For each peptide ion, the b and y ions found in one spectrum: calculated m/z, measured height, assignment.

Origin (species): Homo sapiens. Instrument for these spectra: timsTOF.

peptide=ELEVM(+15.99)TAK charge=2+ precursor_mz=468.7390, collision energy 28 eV
243.134/33 "b2",319.198/39 "y3"
466.233/33 "y4",565.301/100 "y5"
694.344/58 "y6",807.428/24 "y7"

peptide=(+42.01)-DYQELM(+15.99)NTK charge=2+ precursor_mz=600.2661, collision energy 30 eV
248.160/60 "y2",321.108/80 "b2"
362.203/100 "y3",449.167/31 "b3"
509.239/97 "y4",578.209/91 "b4"
622.323/50 "y5",751.365/87 "y6"
879.424/92 "y7"

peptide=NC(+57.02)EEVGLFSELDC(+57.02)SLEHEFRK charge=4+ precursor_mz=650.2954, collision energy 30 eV
404.123/5 "b3",533.166/39 "b4"
579.325/28 "y4",603.290/63 "y9 2+"
632.234/5 "b5",660.804/39 "y10 2+"
689.256/34 "b6",716.384/28 "y5"
717.346/100 "y11 2+",781.867/52 "y12 2+"
802.340/29 "b7",825.383/76 "y13 2+"
845.426/24 "y6",898.917/39 "y14 2+"
949.408/31 "b8",958.510/26 "y7"
1205.573/26 "y9"

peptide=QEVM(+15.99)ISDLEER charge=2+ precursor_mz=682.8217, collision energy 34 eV
304.162/56 "y2",433.204/71 "y3"
546.288/75 "y4",617.296/51 "b5"
661.315/53 "y5",748.347/98 "y6"
861.431/100 "y7",1008.467/96 "y8"
1107.535/46 "y9"

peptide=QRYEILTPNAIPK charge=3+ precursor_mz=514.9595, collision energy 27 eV
244.166/65 "y2",320.195/54 "y6 2+"
448.230/43 "b3",452.748/61 "b7 2+"
577.273/61 "b4",639.382/100 "y6"
690.357/49 "b5",740.430/69 "y7"
803.441/25 "b6",853.514/26 "y8"
904.489/34 "b7",1186.621/26 "b10"

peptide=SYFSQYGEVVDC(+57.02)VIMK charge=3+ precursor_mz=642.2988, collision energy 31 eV
251.103/18 "b2",278.153/29 "y2"
383.185/39 "y6 2+",398.171/87 "b3"
432.720/59 "y7 2+",485.203/16 "b4"
490.306/31 "y4",575.286/27 "y10 2+"
613.262/9 "b5",650.336/52 "y5"
765.363/72 "y6",776.325/47 "b6"
833.346/27 "b7",864.432/81 "y7"
962.389/100 "b8",963.500/46 "y8"
1061.457/37 "b9",1092.543/37 "y9"
1149.564/20 "y10",1160.526/9 "b10"
1312.628/18 "y11",1534.652/15 "b13"

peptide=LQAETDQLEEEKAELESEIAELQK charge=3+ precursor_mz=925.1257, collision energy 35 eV
242.150/23 "b2",275.171/8 "y2"
313.187/21 "b3",388.255/22 "y3"
442.230/23 "b4",517.298/36 "y4"
523.772/10 "y9 2+",543.277/17 "b5"
580.314/26 "y10 2+",588.335/49 "y5"
644.835/6 "y11 2+",658.304/18 "b6"
680.354/8 "y12 2+",701.419/33 "y6"
707.838/18 "b12 2+",743.357/20 "b13 2+"
744.401/12 "y13 2+",786.363/14 "b7"
807.878/37 "b14 2+",808.923/16 "y14 2+"
830.462/27 "y7",864.420/21 "b15 2+"
873.444/17 "y15 2+",899.447/8 "b8"
917.494/38 "y8",928.942/13 "b16 2+"
937.965/16 "y16 2+",972.458/13 "b17 2+"
994.507/25 "y17 2+",1028.490/15 "b9"
1036.979/18 "b18 2+",1046.536/33 "y9"
1058.536/12 "y18 2+",1093.521/12 "b19 2+"
1116.050/18 "y19 2+",1129.040/12 "b20 2+"
1157.532/6 "b10",1159.620/21 "y10"
1166.574/34 "y20 2+",1193.561/11 "b21 2+"
1231.095/37 "y21 2+",1250.103/13 "b22 2+"
1266.614/100 "y22 2+",1286.575/5 "b11"
1288.663/11 "y11",1314.132/17 "b23 2+"
1330.643/9 "y23 2+",1359.700/14 "y12"
1414.670/1 "b12",1485.707/10 "b13"
1487.795/5 "y13",1614.749/1 "b14"

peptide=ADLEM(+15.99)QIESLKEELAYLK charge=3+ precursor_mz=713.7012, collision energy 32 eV
300.155/54 "b3",429.198/31 "b4"
576.233/32 "b5",597.342/38 "y10 2+"
661.864/100 "y11 2+",704.292/32 "b6"
718.406/58 "y12 2+",736.424/23 "y6"
782.435/32 "y13 2+",817.376/35 "b7"
855.953/65 "y14 2+",865.467/23 "y7"
920.474/88 "y15 2+",977.016/70 "y16 2+"
993.562/24 "y8",1034.530/35 "y17 2+"

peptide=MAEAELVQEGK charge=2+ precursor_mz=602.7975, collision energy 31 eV
332.127/56 "b3",333.177/19 "y3"
403.165/91 "b4",645.291/46 "b6"
673.388/100 "y6",802.430/53 "y7"
872.418/62 "b8",873.468/85 "y8"
1002.510/72 "y9",1073.547/26 "y10"

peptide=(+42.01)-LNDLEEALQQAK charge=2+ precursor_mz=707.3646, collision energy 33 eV
270.145/100 "b2",346.208/24 "y3"
385.172/40 "b3",474.267/51 "y4"
498.256/26 "b4",587.351/53 "y5"
627.298/20 "b5",658.388/64 "y6"
756.341/70 "b6",787.431/33 "y7"
827.378/41 "b7",916.473/53 "y8"
1029.557/46 "y9",1144.584/33 "y10"
1258.627/46 "y11",1267.616/33 "b11"

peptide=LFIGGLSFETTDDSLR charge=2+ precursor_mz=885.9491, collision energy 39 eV
261.160/48 "b2",374.244/44 "b3"
431.265/57 "b4",488.287/75 "b5"
490.262/59 "y4",601.371/59 "b6"
605.289/69 "y5",688.403/50 "b7"
706.337/28 "y6",807.384/50 "y7"
835.471/8 "b8",936.427/100 "y8"
964.514/22 "b9",1083.495/39 "y9"
1170.527/94 "y10",1283.611/34 "y11"
1340.633/44 "y12",1397.654/69 "y13"
1510.738/40 "y14"

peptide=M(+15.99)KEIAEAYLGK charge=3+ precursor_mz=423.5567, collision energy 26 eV
204.134/35 "y2",276.138/54 "b2"
317.218/71 "y3",405.180/38 "b3"
480.282/35 "y4",518.264/34 "b4"
551.319/57 "y5",561.314/60 "y10 2+"
589.301/22 "b5",680.361/100 "y6"
718.344/72 "b6",751.398/33 "y7"
789.381/7 "b7",864.483/17 "y8"

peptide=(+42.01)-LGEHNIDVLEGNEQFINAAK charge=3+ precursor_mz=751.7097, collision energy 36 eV
289.187/2 "y3",342.166/3 "b3"
396.224/3 "y7 2+",403.230/21 "y4"
411.193/19 "b7 2+",460.727/5 "b8 2+"
460.745/5 "y8 2+",479.225/3 "b4"
516.314/35 "y5",517.269/9 "b9 2+"
517.767/8 "y9 2+",546.278/7 "y10 2+"
581.791/7 "b10 2+",593.268/9 "b5"
610.301/3 "b11 2+",610.799/7 "y11 2+"
663.382/6 "y6",667.323/3 "b12 2+"
667.341/6 "y12 2+",706.352/17 "b6"
716.875/4 "y13 2+",731.844/10 "b13 2+"
774.389/3 "y14 2+",791.441/32 "y7"
795.873/2 "b14 2+",821.379/46 "b7"
869.408/4 "b15 2+",920.447/100 "b8"
920.484/8 "y8",956.482/3 "y17 2+"
982.971/3 "b17 2+",1018.490/5 "b18 2+"
1033.531/16 "b9",1034.526/28 "y9"
1091.548/19 "y10",1162.574/14 "b10"
1219.595/6 "b11",1220.591/19 "y11"
1333.638/3 "b12",1333.675/5 "y12"
1432.743/2 "y13",1462.681/1 "b13"
1590.740/1 "b14"